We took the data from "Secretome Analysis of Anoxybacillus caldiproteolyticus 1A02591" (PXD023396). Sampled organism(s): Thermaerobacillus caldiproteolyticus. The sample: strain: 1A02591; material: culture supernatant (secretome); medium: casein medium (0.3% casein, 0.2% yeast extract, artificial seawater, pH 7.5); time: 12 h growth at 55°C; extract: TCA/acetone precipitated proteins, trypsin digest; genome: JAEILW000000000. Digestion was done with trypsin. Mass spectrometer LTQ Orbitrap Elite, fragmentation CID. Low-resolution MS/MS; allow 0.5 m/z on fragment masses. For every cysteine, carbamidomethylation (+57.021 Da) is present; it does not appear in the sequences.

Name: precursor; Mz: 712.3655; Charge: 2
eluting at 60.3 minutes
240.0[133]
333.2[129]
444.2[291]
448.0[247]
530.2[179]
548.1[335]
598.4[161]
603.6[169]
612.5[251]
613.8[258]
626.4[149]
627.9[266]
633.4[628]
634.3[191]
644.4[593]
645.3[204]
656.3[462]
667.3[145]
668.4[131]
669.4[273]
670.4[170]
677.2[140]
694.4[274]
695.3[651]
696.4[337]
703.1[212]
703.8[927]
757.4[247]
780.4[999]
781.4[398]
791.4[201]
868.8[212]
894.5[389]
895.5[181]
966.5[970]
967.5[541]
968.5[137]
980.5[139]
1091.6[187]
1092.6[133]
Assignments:
333.2,y(3) +VSK
633.4,y(6) +GQD
780.4,y(7) +F
966.5,y(8) +W
548.1,y(9)^2 +K
612.5,y(10)^2 +E
656.3,y(11)^2 +S
644.4,b(5)
791.4,b(6) +F
1091.6,b(9) +GQD
626.4,b(5)-H2O
703.8,prec-H2O^2
634.3,y(6) M+1
645.3,b(5) M+1
781.4,y(7) M+1
967.5,y(8) M+1
1092.6,b(9) M+1
Candidates: {"ISEKWFGQDVSK": "99%"}
Modified residues: none | Calculated monoisotopic mass: 1422.7143 Da | Matched intensity: 58% | Backbone bonds with an ion: 7 of 11 | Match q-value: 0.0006 | Protein's organism: Thermaerobacillus caldiproteolyticus | Measured neutral mass: 1422.716 Da